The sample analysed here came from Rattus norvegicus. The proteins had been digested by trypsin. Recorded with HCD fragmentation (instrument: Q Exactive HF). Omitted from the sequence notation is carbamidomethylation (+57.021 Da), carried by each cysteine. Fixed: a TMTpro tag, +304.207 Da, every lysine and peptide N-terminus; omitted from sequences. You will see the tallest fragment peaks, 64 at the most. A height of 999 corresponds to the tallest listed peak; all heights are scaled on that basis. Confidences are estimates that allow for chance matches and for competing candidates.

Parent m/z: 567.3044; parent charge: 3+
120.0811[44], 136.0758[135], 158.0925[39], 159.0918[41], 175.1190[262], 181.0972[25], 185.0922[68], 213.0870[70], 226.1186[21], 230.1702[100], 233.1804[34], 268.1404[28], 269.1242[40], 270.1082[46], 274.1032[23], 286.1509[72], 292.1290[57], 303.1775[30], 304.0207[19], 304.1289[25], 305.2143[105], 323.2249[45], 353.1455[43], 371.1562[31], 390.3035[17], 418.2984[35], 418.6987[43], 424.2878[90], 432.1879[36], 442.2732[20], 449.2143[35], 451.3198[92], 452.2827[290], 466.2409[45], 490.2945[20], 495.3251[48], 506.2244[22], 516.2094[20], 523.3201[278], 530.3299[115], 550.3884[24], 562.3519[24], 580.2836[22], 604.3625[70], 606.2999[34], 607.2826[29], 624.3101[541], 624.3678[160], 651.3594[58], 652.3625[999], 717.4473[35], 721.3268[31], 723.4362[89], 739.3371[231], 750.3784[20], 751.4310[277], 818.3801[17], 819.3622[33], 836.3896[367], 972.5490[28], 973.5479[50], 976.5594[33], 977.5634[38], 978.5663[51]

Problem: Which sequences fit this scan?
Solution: FAEVLPDGTYQR
Confidence in the match: confident

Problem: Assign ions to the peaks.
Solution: y1 = 175.1190, y2 = 303.1775, y3 = 466.2409, y5 = 624.3101, y6 = 739.3371, y7 = 836.3896, y7++ = 418.6987, b1 = 452.2827, b2 = 523.3201, b3 = 652.3625, b4 = 751.4310, y1-NH3 = 158.0925, y2-NH3 = 286.1509, y3-NH3 = 449.2143, y5-H2O = 606.2999, y5-NH3 = 607.2826, y6-H2O = 721.3268, y7-H2O = 818.3801, y7-NH3 = 819.3622, a1 = 424.2878, a2 = 495.3251, a3 = 624.3678, a4 = 723.4362, internal PD-CO = 185.0922, internal PD = 213.0870, internal PDG = 270.1082, internal DGT = 274.1032, internal YQ = 292.1290, internal PDGT = 371.1562, immonium F = 120.0811, immonium Y = 136.0758, intact tag = 305.2143

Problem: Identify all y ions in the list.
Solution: y1, y2, y3, y5, y6 and y7.

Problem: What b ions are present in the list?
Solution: b1, b2, b3 and b4.

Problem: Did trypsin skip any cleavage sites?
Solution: No missed sites.

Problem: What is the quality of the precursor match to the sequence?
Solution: Calculated m/z: 567.3040; error: +0.7 ppm.